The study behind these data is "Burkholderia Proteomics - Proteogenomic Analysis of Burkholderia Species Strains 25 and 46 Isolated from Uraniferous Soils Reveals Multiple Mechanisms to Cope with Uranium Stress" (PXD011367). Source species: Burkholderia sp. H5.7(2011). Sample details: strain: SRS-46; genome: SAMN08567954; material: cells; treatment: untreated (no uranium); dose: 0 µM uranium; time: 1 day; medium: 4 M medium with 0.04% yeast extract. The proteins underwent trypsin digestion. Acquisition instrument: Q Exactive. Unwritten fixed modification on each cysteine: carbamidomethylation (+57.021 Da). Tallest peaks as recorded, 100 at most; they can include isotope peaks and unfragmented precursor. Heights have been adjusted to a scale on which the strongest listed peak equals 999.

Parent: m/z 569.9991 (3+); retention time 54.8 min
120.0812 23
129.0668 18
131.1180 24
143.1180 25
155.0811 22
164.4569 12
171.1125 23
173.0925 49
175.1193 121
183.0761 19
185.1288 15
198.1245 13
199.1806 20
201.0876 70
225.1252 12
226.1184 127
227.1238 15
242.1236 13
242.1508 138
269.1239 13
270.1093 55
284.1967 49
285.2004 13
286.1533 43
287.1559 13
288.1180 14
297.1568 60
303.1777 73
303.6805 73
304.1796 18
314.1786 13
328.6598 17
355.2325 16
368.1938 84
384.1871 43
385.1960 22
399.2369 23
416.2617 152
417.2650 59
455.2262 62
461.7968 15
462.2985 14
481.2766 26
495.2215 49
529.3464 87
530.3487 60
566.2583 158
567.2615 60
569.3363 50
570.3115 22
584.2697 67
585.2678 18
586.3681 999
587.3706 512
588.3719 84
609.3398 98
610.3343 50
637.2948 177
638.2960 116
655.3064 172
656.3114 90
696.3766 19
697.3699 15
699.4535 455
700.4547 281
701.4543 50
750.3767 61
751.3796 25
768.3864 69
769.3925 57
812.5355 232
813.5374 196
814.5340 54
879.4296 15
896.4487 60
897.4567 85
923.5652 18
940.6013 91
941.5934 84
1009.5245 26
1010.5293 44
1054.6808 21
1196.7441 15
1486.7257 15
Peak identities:
175.1193 y(1)
303.1777 y(2)
416.2617 y(3)
529.3464 y(4)
586.3681 y(5)
699.4535 y(6)
812.5355 y(7)
940.6013 y(8)
201.0876 b(2)
288.1180 b(3)
584.2697 b(6)
655.3064 b(7)
768.3864 b(8)
896.4487 b(9)
1009.5245 b(10)
286.1533 y(2)-17
399.2369 y(3)-17
923.5652 y(8)-17
183.0761 b(2)-18
270.1093 b(3)-18
495.2215 b(5)-18
566.2583 b(6)-18
637.2948 b(7)-18
750.3767 b(8)-18
879.4296 b(9)-17
173.0925 a(2)
143.1180 internal-LG-28
171.1125 internal-LG
185.1288 internal-AL
198.1245 internal-PQ-28
226.1184 internal-PQ
242.1508 internal-LQ
284.1967 internal-LLG
297.1568 internal-PQA
355.2325 internal-LQL
368.1938 internal-PQAA
384.1871 internal-ASPQ
481.2766 internal-PQAAL
609.3398 internal-PQAALQ
227.1238 internal-PQ isotope
285.2004 internal-LLG isotope
287.1559 y(2)-17 isotope
304.1796 y(2) isotope
417.2650 y(3) isotope
530.3487 y(4) isotope
567.2615 b(6)-18 isotope
585.2678 b(6) isotope
587.3706 y(5) isotope
588.3719 y(5) 2nd isotope
638.2960 b(7)-18 isotope
656.3114 b(7) isotope
700.4547 y(6) isotope
701.4543 y(6) 2nd isotope
751.3796 b(8)-18 isotope
769.3925 b(8) isotope
813.5374 y(7) isotope
814.5340 y(7) 2nd isotope
Best hit: EASPQAALQLLGLLQR (0.99)
Modified residues: none
Matched intensity: 88%
Bond coverage: 12 of 15
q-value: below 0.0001
Observed mass: 1706.975 Da
Stretches of unproven order: E1-A2, P4-A6